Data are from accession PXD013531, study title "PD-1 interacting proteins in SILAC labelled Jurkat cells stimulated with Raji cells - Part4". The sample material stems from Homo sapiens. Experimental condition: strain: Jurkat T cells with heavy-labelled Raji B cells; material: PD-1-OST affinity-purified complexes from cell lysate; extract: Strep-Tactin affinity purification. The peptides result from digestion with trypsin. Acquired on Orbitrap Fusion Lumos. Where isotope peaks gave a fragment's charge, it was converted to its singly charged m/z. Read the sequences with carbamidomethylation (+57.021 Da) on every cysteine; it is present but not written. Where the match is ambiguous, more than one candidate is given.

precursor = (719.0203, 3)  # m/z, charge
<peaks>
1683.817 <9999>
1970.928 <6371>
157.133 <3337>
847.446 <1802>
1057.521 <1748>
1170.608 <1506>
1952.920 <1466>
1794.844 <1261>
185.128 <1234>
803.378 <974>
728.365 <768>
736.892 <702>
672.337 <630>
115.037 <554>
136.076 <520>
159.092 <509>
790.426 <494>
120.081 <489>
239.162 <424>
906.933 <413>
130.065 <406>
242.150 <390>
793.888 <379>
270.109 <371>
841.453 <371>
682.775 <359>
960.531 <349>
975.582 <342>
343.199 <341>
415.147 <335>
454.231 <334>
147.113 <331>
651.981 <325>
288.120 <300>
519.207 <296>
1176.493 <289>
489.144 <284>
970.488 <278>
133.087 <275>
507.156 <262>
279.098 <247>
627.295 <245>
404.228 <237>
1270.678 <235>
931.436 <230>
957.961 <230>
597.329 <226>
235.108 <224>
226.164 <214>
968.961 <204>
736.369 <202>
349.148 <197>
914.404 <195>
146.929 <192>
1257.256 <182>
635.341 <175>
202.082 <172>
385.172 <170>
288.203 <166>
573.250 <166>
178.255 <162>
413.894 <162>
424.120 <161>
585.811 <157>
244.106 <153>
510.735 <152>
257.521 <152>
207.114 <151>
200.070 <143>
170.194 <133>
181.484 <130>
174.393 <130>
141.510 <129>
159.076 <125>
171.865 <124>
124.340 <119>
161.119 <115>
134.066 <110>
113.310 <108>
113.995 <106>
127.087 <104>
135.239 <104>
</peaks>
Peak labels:
Imm-F: 120.081
a_2: 157.133
internal GT: 159.076
b_2: 185.128
internal SF-CO: 207.114
y_2: 226.164
internal SF: 235.108
b_3: 242.150
internal GTE-H2O: 270.109
internal GTE: 288.120
b_4: 343.199
internal GTEP: 385.172
internal PDSD: 415.147
b_5-H2O: 454.231
y_10^2: 585.811
y_5: 597.329
internal PDSDVL: 627.295
y_11^2: 635.341
y_6: 728.365
y_13^2: 736.369
y_14^2: 793.888
y_7: 841.453
y_16^2: 906.933
y_8: 970.488
y_9: 1057.521
y_10: 1170.608
y_15: 1683.817
y_16-H2O: 1794.844
y_18-H2O: 1952.920
y_18: 1970.928
Top candidate: AIGTEPDSDVLSEIMHSFAK[+8.0142] (prob. 0.99)
Molecular formula: C87[13C]6H147N21[15N]2O33S
Share of listed intensity explained: 69%
Bonds covered: 14 of 19
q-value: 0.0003
Order taken from the database: A1-I2, S8-D9, H16-F18, A19-K20